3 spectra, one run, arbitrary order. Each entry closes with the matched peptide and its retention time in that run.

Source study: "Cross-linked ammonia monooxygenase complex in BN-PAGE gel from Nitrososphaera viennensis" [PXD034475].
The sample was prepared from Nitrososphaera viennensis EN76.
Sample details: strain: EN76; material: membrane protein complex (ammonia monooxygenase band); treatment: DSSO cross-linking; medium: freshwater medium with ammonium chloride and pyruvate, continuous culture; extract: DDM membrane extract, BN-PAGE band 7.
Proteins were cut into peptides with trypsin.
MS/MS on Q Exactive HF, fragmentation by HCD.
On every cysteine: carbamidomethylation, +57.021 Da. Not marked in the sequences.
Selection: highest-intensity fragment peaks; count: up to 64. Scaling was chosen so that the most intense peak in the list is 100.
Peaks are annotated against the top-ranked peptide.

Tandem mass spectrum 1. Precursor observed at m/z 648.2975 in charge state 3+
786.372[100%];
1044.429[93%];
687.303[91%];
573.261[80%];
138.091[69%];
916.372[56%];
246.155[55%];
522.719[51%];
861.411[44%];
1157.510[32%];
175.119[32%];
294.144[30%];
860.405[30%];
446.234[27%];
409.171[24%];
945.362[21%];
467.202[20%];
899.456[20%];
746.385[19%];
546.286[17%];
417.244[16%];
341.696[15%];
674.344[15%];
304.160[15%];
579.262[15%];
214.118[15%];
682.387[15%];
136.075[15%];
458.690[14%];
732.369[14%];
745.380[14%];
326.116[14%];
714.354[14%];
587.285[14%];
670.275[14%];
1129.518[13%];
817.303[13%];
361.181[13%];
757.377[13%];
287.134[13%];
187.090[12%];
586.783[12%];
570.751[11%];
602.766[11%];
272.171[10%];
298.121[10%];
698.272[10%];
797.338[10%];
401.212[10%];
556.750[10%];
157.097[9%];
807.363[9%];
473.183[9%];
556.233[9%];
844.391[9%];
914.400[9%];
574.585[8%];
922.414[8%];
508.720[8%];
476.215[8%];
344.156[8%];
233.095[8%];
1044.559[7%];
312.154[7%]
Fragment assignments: 786.37 = y7, 1044.43 = b10, 687.30 = y6, 573.26 = y5, 916.37 = b9, 246.16 = y2, 522.72 = b10++, 1157.51 = b11, 175.12 = y1, 899.46 = y8, 579.26 = b11++, 214.12 = b3, 458.69 = b9++, 670.28 = y6-NH3, 1129.52 = a11, 361.18 = y3, 287.13 = y5++, 570.75 = b11-NH3++, 157.10 = b2, 556.23 = y5-NH3, 922.41 = y17++, 344.16 = y6++
Possible identities:
- VGGDRDNSDQIVNPDDAR (very high)
Recorded at 34.4 min

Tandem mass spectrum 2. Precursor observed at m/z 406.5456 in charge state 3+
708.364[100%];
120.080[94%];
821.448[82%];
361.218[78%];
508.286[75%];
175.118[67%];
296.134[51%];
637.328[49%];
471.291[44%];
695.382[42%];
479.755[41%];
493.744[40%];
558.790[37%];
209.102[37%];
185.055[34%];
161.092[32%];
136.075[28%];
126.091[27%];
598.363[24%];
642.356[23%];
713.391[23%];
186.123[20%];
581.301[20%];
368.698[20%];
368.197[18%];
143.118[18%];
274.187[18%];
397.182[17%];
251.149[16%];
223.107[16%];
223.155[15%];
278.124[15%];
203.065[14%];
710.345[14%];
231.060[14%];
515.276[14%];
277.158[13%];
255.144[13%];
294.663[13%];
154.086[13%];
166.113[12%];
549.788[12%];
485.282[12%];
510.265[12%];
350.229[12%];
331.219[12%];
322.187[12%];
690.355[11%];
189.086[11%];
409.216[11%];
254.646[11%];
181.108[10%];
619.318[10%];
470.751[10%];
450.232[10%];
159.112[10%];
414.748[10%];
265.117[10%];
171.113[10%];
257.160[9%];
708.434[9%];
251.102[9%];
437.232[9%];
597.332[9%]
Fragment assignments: 708.36 = y6, 120.08 = immonium F, 821.45 = y7, 361.22 = y3, 508.29 = y4, 175.12 = y1, 296.13 = internal-SAH, 637.33 = y5, 479.76 = y8++, 558.79 = y10++, 209.10 = internal-AH, 161.09 = a2, 581.30 = b6, 274.19 = y2, 397.18 = b4, 251.15 = internal-HL, 223.16 = internal-HL-CO, 278.12 = internal-SAH-H2O, 710.35 = b7, 515.28 = y9++, 549.79 = y10-H2O++, 510.27 = b5, 322.19 = internal-AHL, 690.36 = y6-H2O, 189.09 = b2, 409.22 = internal-SAHL, 254.65 = y4++, 181.11 = internal-AH-CO, 619.32 = y5-H2O, 470.75 = y8-H2O++, 257.16 = y2-NH3
Possible identities:
- TSAHLAEFSVR (very high)
Recorded at 38.8 min

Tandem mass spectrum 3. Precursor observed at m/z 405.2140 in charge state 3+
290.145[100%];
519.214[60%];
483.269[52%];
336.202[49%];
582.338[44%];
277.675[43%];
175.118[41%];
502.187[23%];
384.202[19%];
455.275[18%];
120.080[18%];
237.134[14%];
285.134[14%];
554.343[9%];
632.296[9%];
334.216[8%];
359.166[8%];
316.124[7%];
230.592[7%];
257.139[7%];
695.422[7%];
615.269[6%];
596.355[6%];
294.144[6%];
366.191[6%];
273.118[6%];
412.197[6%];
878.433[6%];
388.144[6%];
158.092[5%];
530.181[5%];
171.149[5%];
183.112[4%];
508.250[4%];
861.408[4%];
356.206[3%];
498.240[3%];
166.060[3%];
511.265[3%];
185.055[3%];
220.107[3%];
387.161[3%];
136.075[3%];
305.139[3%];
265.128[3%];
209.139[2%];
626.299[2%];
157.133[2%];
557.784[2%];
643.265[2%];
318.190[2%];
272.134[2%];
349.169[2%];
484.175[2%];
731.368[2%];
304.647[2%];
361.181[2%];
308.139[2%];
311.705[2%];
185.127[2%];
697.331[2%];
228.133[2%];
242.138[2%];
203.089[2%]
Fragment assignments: 290.15 = y2, 519.21 = y4, 483.27 = b4, 336.20 = b3, 582.34 = b5, 175.12 = y1, 502.19 = y4-NH3, 384.20 = internal-VHF, 455.28 = a4, 120.08 = immonium F, 237.13 = internal-VH, 285.13 = internal-HF, 554.34 = a5, 632.30 = y5, 257.14 = internal-HF-CO, 695.42 = b6, 615.27 = y5-NH3, 273.12 = y2-NH3, 878.43 = y7, 388.14 = y3-NH3, 158.09 = y1-NH3, 171.15 = a2, 508.25 = y8++, 861.41 = y7-NH3, 387.16 = y3-H2O, 209.14 = internal-VH-CO, 557.78 = y9++, 318.19 = b3-H2O, 272.13 = y2-H2O, 731.37 = y6, 308.14 = y5-NH3++, 228.13 = internal-LN, 242.14 = b4++, 203.09 = y3++
Possible identities:
- VVHFVLNN[Deamidated]DR (very high)
Recorded at 44.2 min